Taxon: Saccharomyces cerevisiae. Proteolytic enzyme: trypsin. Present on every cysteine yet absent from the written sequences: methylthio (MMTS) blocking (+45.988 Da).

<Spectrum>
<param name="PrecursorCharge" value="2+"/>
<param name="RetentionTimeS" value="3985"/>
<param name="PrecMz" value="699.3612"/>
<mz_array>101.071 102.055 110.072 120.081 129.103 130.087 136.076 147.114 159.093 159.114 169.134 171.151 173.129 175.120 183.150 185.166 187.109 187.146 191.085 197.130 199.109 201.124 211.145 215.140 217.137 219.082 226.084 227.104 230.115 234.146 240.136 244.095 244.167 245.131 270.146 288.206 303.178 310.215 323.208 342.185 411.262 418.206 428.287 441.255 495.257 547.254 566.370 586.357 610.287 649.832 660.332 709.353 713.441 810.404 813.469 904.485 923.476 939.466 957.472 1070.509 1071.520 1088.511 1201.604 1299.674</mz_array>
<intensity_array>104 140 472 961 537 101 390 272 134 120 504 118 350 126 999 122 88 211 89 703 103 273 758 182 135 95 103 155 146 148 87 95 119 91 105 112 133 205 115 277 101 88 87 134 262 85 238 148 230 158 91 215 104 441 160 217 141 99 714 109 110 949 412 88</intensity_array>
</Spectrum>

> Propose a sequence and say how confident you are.
VPIMFTVDNFSK
Confidence: very high
Alternative assignments: none

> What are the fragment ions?
147.114 y(1)+, 234.146 y(2)+, 495.257 y(4)+, 610.287 y(5)+, 709.353 y(6)+, 810.404 y(7)+, 957.472 y(8)+, 1088.511 y(9)+, 1201.604 y(10)+, 649.832 y(11)++, 197.130 b(2)+, 310.215 b(3)+, 441.255 b(4)+, 129.103 y(1)-H2O+, 130.087 y(1)-NH3+, 939.466 y(8)-H2O+, 1070.509 y(9)-H2O+, 169.134 a(2)+, 173.129 internal-TV-CO, 183.150 internal-PI-CO, 201.124 internal-TV, 211.145 internal-PI, 217.137 internal-IM-CO, 245.131 internal-IM, 342.185 internal-PIM, 120.081 Imm-F, 1071.520 y(9)-H2O+ 13C

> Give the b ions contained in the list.
b2, b3 and b4.

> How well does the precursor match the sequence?
Theoretical m/z = 699.3603, thus error = +1.3 ppm.

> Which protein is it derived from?
Small ribosomal subunit protein mS29 (RSM23, Q01163), residues 285 to 296.

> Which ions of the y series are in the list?
y1, y2, y4, y5, y6, y7, y8, y9, y10 and y11.